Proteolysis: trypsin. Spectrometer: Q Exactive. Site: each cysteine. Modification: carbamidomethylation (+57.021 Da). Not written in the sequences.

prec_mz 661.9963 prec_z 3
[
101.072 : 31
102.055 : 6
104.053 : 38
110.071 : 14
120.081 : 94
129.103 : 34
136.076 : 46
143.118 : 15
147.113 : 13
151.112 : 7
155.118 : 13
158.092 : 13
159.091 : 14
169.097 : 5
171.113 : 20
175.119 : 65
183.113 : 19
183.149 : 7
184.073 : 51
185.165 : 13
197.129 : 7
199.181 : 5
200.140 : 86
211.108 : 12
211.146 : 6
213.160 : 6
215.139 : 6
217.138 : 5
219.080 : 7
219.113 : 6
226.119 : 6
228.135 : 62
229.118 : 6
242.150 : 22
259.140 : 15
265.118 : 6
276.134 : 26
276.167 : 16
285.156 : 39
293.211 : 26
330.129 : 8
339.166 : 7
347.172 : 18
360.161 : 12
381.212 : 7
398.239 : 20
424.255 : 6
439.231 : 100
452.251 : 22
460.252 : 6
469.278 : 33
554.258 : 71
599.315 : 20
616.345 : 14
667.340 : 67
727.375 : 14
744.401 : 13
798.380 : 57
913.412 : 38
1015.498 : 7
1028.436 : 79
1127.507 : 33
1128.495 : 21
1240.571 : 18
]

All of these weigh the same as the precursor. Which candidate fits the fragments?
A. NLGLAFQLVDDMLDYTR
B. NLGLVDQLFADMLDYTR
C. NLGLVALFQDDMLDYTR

A: NLGLAFQLVDDMLDYTR. Totals of matched b and y ions: 15 for A, 10 for B and 11 for C.

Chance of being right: 0.99
Explained peaks: {"175.119": "y1+", "276.167": "y2+", "439.231": "y3+", "554.258": "y4+", "667.340": "y5+", "798.380": "y6+", "913.412": "y7+", "1028.436": "y8+", "1127.507": "y9+", "228.135": "b2+", "285.156": "b3+", "398.239": "b4+", "469.278": "b5+", "616.345": "b6+", "744.401": "b7+", "158.092": "y1-NH3+", "259.140": "y2-NH3+", "211.108": "b2-NH3+", "381.212": "b4-NH3+", "452.251": "b5-NH3+", "599.315": "b6-NH3+", "727.375": "b7-NH3+", "200.140": "a2+", "143.118": "internal-LG-CO", "171.113": "internal-LG", "185.165": "internal-LV-CO", "213.160": "internal-LV", "219.113": "internal-AF", "229.118": "internal-LD", "242.150": "internal-QL", "265.118": "internal-YT", "276.134": "internal-FQ", "330.129": "internal-VDD", "347.172": "internal-AFQ", "360.161": "internal-DML", "101.072": "Q immonium", "104.053": "M immonium", "120.081": "F immonium", "136.076": "Y immonium"}